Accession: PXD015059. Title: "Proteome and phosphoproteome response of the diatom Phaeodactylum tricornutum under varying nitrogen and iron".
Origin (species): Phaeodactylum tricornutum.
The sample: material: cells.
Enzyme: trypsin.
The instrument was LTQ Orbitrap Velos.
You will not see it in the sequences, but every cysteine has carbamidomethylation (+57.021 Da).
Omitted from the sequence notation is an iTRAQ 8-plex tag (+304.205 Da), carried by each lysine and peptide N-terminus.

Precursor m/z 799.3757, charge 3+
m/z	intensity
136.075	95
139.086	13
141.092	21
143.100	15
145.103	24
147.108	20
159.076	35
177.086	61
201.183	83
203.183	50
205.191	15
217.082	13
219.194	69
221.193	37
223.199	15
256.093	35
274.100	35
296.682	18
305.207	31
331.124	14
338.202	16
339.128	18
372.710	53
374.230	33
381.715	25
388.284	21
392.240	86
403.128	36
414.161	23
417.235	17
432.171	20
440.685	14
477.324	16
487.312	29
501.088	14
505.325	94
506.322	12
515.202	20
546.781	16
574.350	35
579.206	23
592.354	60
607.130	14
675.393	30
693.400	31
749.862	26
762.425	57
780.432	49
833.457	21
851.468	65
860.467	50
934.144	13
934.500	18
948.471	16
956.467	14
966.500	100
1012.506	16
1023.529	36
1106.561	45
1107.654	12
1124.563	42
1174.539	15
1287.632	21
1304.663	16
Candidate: SISTSADGTYKM[Oxidation]T[Phospho]GDTG
Probability: 0.70
Other possibilities: SISTSADGTYKM[Oxidation]TGDT[Phospho]G [0.30]
Protein match: Protein kinase domain-containing protein (PHATR_7088, B5Y4H6)
Position in protein: 48-64
Species: Phaeodactylum tricornutum
Observed mass: 2395.105 Da
Assignments (first sequence): 136.08 = immonium Y, 159.08 = y2-H2O, 177.09 = y2, 217.08 = int(DT), 274.10 = y3-H2O, 331.12 = y4-H2O, 392.24 = b1, 432.17 = y5-H3PO4, 477.32 = a2, 487.31 = b2-H2O, 505.33 = b2, 574.35 = b3-H2O, 579.21 = y6-H3PO4, 592.35 = b3, 675.39 = b4-H2O, 693.40 = b4, 762.43 = b5-H2O, 780.43 = b5, 833.46 = b6-H2O, 851.47 = b6, 860.47 = b11²⁺, 948.47 = b7-H2O, 966.50 = b7, 1023.53 = b8, 1106.56 = b9-H2O, 1124.56 = b9, 1287.63 = b10